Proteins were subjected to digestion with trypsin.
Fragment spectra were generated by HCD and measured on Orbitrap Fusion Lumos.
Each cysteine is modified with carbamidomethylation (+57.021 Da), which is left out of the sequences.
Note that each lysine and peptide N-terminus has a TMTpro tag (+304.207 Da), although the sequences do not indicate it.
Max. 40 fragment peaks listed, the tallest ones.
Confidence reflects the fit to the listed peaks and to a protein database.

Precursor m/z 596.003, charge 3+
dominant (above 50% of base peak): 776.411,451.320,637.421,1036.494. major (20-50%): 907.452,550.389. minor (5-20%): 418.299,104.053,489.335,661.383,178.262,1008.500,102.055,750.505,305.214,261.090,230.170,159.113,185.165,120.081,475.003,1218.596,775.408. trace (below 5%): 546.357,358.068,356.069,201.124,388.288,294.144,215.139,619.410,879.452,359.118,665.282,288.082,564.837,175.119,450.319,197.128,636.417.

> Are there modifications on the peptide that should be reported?
Nope.

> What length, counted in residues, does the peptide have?
Residue count: 11.

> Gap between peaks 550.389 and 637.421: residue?
The spacing comes out at 87.032. That corresponds to serine (S), residue mass 87.032.

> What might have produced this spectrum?
LAGDDMEISVK
Probability correct: 0.99

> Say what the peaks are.
imm. E 102.055, imm. M 104.053, int(IS) 201.124, int(ME) 261.090, int(GDD) 288.082, cleaved tag 305.214, int(AGDD) 359.118, b1 418.299, y1 451.320, b2 489.335, b3 546.357, y2 550.389, y3-H2O 619.410, y3 637.421, b4 661.383, y4 750.505, b5 776.411, a6 879.452, b6 907.452, a7 1008.500, b7 1036.494, b9-H2O 1218.596